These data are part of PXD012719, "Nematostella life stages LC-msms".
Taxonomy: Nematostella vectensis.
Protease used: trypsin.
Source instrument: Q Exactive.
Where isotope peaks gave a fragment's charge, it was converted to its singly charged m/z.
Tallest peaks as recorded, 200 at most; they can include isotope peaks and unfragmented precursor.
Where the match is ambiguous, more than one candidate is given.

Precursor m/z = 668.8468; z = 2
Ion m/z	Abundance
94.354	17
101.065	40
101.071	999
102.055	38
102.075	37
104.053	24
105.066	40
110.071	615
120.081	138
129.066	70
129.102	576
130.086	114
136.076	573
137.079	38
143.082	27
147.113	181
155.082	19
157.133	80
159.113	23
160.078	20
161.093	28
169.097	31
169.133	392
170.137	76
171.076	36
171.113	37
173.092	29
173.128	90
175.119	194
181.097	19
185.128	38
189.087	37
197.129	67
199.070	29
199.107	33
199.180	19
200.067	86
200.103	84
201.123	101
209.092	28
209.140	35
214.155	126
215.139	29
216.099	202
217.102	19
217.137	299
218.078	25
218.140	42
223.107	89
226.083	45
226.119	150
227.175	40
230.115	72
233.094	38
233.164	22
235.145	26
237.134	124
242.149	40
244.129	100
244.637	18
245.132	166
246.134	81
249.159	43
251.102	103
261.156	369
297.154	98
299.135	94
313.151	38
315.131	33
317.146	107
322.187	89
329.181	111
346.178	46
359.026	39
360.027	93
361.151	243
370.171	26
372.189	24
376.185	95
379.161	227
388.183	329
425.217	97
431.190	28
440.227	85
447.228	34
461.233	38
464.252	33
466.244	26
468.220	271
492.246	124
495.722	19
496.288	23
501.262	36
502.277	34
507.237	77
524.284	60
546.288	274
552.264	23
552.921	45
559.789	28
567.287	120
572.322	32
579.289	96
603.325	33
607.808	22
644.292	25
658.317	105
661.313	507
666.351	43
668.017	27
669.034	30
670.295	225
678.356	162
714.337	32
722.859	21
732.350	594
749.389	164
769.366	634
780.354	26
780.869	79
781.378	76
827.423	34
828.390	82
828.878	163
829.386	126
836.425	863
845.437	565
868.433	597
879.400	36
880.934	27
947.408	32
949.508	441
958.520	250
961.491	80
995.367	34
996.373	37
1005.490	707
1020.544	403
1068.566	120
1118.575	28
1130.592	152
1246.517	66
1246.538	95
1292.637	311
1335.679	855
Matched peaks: y1 +R = 175.119, y2 +F = 322.187, y4 +QE = 579.289, y5 +V = 678.356, y6 +A = 749.389, y7 +S = 836.425, y8 +I = 949.508, y9 +A = 1020.544, b2 +TS = 189.087, b3 +Q = 317.146, b4 +A = 388.183, b5 +I = 501.262, y10-H2O = 1130.592, b2-H2O = 171.076, b3-H2O = 299.135, b4-H2O = 370.171, a2 = 161.093, Imm-Q = 101.071, Imm-E = 102.055, Imm-F = 120.081, Imm-Q 13C = 102.075
Match: TSQAISAVQEFR (confidence 0.99)
Chemical formula: C57H93N17O20 | Calculated monoisotopic mass: 1335.6783 Da | Matched intensity: 23% | Bonds covered: 9 of 11 | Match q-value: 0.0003 | Protein's organism: Nematostella vectensis | Observed mass: 1335.679 Da | Stretches of unproven order: T1-S2, Q9-E10